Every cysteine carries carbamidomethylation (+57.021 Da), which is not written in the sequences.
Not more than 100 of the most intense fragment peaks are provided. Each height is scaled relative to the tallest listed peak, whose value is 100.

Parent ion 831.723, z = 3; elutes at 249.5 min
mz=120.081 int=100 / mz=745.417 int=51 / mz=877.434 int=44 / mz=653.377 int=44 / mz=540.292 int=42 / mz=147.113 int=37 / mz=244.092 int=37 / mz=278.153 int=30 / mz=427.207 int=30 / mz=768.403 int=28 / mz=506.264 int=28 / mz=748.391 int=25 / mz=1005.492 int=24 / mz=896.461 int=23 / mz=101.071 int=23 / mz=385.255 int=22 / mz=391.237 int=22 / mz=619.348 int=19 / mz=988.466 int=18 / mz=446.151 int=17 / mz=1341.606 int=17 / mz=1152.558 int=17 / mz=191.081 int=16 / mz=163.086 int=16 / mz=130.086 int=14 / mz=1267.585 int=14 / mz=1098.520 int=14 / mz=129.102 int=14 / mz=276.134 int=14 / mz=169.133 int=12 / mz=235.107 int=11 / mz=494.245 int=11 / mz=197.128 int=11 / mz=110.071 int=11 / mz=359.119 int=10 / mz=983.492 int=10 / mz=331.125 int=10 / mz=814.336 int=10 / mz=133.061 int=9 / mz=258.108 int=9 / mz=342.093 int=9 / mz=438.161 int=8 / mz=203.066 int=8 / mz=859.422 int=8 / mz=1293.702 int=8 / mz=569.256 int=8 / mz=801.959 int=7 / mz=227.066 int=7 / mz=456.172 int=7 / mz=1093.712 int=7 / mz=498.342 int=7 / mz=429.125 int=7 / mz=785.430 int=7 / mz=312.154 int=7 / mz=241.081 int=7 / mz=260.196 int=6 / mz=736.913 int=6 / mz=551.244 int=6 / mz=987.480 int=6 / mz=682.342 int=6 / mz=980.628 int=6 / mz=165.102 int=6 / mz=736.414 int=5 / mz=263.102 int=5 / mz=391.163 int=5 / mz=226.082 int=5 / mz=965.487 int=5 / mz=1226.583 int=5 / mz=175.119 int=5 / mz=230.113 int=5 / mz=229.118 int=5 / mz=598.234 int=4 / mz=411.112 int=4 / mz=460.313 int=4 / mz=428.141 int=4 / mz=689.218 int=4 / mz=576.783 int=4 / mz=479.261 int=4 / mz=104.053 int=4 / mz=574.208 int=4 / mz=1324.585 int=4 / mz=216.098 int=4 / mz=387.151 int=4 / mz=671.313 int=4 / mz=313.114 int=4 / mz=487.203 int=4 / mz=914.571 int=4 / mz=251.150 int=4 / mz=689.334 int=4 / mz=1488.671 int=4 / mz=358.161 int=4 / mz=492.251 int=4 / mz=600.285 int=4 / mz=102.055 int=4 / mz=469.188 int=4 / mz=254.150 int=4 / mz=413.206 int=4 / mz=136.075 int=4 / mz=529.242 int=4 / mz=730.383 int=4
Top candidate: (+43.01)-FVHLLDQSDQDFQEELDLMK [secure]
Modifications: carbamylation on the N-terminus | Formula: C109H165N27O38S | Calculated monoisotopic mass: 2492.1530 Da | Protein's organism: Homo sapiens | Residues whose order the peaks leave open: V2-H3
Peak labels: {"101.07": "immonium Q", "102.06": "immonium E", "104.05": "immonium M", "110.07": "immonium H", "120.08": "immonium F", "129.10": "y1-18", "130.09": "y1-17", "147.11": "y1", "163.09": "a1", "191.08": "b1", "203.07": "internal SD", "216.10": "internal QS", "229.12": "internal LD", "230.11": "internal QE-28", "235.11": "internal DF-28", "244.09": "internal DQ", "251.15": "internal HL", "258.11": "internal QE", "263.10": "internal DF", "276.13": "internal FQ", "278.15": "y2", "313.11": "internal DQS-18", "331.13": "internal DQS", "358.16": "internal ELD", "359.12": "internal DQD", "387.15": "internal QEE", "391.16": "internal QDF", "391.24": "y3", "427.21": "b3", "446.15": "internal DQSD", "479.26": "internal HLLD", "487.20": "internal EELD", "492.25": "b8^2+", "494.25": "y8-18^2+", "506.26": "y4", "540.29": "b4", "576.78": "y9^2+", "619.35": "y5", "653.38": "b5", "671.31": "b11^2+", "730.38": "y6-18", "748.39": "y6", "768.40": "b6", "859.42": "y7-18", "877.43": "y7", "896.46": "b7", "965.49": "b8-18", "983.49": "b8", "987.48": "y8-18", "988.47": "y8-17", "1005.49": "y8", "1098.52": "b9", "1152.56": "y9", "1226.58": "b10", "1267.59": "y10", "1324.59": "b11-17", "1341.61": "b11", "1488.67": "b12"}

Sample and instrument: The analysed material came from Homo sapiens. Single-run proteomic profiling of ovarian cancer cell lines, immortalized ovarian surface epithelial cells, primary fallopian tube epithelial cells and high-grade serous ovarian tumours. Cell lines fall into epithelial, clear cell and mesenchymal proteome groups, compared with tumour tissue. Conditions of this sample: material: cell line; strain: 59M. Digestion protease: trypsin. Dissociation method: HCD.